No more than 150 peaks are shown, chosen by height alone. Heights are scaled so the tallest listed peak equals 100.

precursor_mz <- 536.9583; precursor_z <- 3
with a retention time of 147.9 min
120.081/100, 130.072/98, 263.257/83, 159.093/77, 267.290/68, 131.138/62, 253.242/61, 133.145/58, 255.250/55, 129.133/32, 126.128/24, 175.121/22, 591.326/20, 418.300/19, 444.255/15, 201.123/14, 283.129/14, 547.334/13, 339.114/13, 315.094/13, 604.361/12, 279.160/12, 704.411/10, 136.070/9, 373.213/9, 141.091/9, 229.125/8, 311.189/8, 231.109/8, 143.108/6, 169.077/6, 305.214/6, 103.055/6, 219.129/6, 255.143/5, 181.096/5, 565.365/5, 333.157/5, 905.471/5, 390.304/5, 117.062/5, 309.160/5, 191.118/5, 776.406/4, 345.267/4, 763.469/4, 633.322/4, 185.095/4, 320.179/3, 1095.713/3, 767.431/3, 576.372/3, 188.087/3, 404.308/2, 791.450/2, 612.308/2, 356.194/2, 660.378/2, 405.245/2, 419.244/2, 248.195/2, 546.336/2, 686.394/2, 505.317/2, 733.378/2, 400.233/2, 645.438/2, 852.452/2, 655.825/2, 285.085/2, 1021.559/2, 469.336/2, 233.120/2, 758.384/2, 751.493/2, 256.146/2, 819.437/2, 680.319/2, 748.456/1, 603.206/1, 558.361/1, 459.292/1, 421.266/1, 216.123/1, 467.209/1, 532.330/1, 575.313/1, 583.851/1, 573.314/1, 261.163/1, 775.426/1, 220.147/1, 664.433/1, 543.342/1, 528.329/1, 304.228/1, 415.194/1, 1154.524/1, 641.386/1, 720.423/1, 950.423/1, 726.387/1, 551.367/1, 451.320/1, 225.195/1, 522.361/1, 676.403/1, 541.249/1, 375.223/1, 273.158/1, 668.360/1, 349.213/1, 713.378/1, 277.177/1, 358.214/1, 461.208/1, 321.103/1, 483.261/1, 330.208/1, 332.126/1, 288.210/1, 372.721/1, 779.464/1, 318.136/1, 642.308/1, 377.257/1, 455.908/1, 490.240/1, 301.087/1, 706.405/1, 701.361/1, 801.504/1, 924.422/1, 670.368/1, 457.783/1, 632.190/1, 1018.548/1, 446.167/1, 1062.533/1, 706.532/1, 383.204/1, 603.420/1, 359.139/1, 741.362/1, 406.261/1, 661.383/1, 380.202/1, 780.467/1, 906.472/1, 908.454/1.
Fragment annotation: 175.121 (y1 +R), 373.213 (y3 +TP), 444.255 (y4 +A), 591.326 (y5 +F), 704.411 (y6 +L), 819.437 (y7 +D), 1062.533 (y9 +GW), 418.300 (b1 +(+304.21)-L), 547.334 (b2 +E), 604.361 (b3 +G), 905.471 (b5 +WD), 1018.548 (b6 +L), 255.143 (y2-NH3), 356.194 (y3-NH3), 573.314 (y5-H2O), 686.394 (y6-H2O), 390.304 (a1), 576.372 (a3), 120.081 (imm. F), 159.093 (imm. W), 305.214 (whole tag), 126.128 (tag reporter), 129.133 (tag reporter), 131.138 (tag reporter), 133.145 (tag reporter), 256.146 (y2-NH3 13C), 906.472 (b5 13C)
Peptide call: (+304.21)-LEGWDLFATPR, high
Modifications: a TMTpro tag on the N-terminus
Chemical formula: C69[13C]7H114N16[15N]2O20
Precursor mass error: -6.3 ppm
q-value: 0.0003
Neutral mass: 1607.853 Da

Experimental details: The sample material stems from Cricetulus griseus. Sample conditions: run type: fraction series; strain: CHO-K1 GS; material: cells; extract: tryptic peptides, high pH reversed-phase fraction; fraction: fraction 3. enzyme=trypsin. For these measurements the instrument was timsTOF Pro.